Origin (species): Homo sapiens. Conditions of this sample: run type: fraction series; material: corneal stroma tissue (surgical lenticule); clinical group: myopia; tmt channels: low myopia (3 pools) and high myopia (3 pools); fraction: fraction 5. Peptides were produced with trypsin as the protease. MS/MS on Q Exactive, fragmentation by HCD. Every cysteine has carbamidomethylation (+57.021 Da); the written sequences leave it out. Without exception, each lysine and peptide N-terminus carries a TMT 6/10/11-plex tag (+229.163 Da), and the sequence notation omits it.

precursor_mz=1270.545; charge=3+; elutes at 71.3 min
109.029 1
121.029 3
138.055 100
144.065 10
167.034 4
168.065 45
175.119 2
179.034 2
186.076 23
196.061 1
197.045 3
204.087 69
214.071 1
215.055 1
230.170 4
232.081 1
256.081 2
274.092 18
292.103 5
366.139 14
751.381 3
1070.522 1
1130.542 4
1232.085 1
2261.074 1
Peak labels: no ion series assigned
Top candidate: none found